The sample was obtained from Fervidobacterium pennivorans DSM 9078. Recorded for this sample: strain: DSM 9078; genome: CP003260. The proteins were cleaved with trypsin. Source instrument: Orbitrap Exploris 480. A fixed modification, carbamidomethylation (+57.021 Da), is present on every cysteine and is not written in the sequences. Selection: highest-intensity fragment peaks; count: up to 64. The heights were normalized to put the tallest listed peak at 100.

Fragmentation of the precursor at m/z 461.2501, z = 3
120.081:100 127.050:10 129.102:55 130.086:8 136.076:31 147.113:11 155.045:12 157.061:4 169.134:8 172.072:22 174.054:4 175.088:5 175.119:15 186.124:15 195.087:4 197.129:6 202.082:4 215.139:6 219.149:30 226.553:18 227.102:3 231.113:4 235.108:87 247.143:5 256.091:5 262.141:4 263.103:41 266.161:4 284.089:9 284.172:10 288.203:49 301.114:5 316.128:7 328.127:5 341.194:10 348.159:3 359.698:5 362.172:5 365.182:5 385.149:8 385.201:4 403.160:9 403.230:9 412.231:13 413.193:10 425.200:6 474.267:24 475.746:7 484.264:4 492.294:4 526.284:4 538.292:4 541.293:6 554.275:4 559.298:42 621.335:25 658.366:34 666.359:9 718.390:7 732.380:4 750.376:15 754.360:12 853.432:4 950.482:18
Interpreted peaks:
- y1, 147.113
- y2, 262.141
- y3, 425.200
- y4, 538.292
- y6, 754.360
- y7, 853.432
- y8, 950.482
- y8^2, 475.746
- b2, 247.143
- y1-H2O, 129.102
- y1-NH3, 130.086
- y10-H2O^2, 559.298
- a2, 219.149
- internal PVSEI, 526.284
- immonium F, 120.081
- immonium Y, 136.076
Leading candidate: FVGKPVSEIYDK (99%)
Mods: none; Calculated monoisotopic mass: 1380.7289 Da; Share of listed intensity explained: 37%; Cleavages seen: 8 of 11; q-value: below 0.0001; Organism: Fervidobacterium pennivorans; Specificity: one end was not made by the enzyme